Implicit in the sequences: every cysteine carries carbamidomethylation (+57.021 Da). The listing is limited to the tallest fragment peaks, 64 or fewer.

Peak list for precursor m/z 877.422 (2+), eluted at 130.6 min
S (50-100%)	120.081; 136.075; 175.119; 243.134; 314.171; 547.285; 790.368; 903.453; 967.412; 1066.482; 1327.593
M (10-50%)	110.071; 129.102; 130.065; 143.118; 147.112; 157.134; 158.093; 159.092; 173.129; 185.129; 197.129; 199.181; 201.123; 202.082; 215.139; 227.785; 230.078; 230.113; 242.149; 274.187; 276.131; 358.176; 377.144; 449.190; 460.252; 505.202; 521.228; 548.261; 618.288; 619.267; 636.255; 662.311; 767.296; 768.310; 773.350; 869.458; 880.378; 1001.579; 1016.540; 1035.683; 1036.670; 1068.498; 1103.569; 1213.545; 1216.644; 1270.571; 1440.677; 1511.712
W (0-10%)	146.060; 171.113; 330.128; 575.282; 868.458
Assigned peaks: immonium F = 120.081, internal LG-CO = 143.118, internal AL-CO = 157.134, y1-NH3+ = 158.093, immonium W = 159.092, internal LG = 171.113, internal SL-CO = 173.129, y1+ = 175.119, internal AL = 185.129, internal SL = 201.123, a2+ = 215.139, internal ALG = 242.149, b2+ = 243.134, b3+ = 314.171, y3+ = 521.228, y4+ = 636.255, y5+ = 767.296, y6+ = 880.378, y7+ = 967.412, y8+ = 1066.482, y9+ = 1213.545, y10+ = 1270.571, y11+ = 1327.593, y12+ = 1440.677, y13+ = 1511.712
Proposed peptides:
- IEALGGFVSLMDCWR (confidence 99%)
Calculated monoisotopic mass: 1752.8327 Da | Share of listed intensity explained: 53% | Bond coverage: 12 of 14 | Protein: Protein phosphatase 1F (Ppm1f, Q8CGA0) | Location: 300-314 | Observed mass: 1752.829 Da | Order not shown by the fragments: I1-E2, C13-W14

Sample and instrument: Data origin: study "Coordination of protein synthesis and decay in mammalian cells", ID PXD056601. Sample origin: Mus musculus. The protease here was trypsin. The fragmentation method was HCD, and the measurements were made on Orbitrap Exploris 480.